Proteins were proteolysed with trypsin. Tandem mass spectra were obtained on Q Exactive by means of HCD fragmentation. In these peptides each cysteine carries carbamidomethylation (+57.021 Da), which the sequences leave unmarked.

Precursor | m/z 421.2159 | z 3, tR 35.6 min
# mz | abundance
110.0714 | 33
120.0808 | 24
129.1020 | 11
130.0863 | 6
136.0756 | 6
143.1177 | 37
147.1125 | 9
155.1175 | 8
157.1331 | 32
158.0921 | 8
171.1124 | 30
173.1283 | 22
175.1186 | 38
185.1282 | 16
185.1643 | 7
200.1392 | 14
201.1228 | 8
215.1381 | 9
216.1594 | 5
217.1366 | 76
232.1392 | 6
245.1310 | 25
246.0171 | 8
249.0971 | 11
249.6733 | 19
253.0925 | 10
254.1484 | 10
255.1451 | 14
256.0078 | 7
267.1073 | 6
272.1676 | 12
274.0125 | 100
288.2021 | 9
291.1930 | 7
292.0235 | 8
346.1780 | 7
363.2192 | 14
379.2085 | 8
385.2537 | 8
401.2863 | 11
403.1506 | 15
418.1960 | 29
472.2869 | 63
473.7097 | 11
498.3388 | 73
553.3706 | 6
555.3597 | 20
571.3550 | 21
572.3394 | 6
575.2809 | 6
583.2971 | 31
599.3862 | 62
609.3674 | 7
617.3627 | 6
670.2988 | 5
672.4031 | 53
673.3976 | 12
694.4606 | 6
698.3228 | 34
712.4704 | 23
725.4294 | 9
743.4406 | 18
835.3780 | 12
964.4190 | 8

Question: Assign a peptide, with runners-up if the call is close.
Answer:
- LAIEHDGFFGR - 99%

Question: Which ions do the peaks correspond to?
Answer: 175.1186 (y1), 698.3228 (y6), 110.0714 (imm. H), 157.1331 (a2), 583.2971 (y5), 418.1960 (y7(2+)), 120.0808 (imm. F), 185.1282 (b2), 835.3780 (y7), 473.7097 (y8-H2O(2+)), 964.4190 (y8), 158.0921 (y1-NH3), 379.2085 (y3), 232.1392 (y2)

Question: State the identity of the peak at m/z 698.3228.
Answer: What appears at m/z 698.3228 is y6, namely the last 6 residues (DGFFGR), charge 1+.

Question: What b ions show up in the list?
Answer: b2.

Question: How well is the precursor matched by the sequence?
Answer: The m/z calculates to 421.2157, so the error is +0.6 ppm.